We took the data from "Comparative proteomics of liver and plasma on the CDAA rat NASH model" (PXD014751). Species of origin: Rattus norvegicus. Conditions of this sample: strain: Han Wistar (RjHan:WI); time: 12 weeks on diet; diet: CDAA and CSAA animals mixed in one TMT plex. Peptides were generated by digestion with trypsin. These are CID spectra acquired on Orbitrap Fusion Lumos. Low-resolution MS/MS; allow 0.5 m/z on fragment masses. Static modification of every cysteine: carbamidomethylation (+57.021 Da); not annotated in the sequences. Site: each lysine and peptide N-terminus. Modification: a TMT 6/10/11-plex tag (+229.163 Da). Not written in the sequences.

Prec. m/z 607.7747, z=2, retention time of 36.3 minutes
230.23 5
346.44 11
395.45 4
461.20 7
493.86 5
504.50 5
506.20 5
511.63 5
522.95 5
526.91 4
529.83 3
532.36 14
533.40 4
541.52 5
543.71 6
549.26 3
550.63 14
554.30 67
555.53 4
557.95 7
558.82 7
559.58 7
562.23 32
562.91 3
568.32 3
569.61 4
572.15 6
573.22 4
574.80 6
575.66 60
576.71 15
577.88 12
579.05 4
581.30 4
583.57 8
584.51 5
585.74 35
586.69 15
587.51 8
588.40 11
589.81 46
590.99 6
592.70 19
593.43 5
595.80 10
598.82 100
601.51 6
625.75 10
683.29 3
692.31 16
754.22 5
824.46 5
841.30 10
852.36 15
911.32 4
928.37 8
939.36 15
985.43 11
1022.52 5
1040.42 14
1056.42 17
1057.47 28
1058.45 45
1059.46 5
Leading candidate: GSSACCSTR - 99%
PTMs: only the fixed ones; Elemental formula: C42[13C]4H80N15[15N]O18S2; Calculated monoisotopic mass: 1213.5382 Da; Mass error: -2.8 ppm; Bond coverage: 8 of 8; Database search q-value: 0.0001; Species: Rattus norvegicus; Observed mass: 1213.535 Da
Fragment ions:
- 598.82: parent-H2O^2
- 692.31: b5
- 852.36: b6
- 939.36: b7
- 532.36: b4
- 1040.42: b8
- 841.30: y7
- 928.37: y8
- 461.20: b3
- 506.20: y4-NH3
- 1022.52: b8-H2O
- 754.22: y6
- 533.40: b4 13C
- 683.29: y5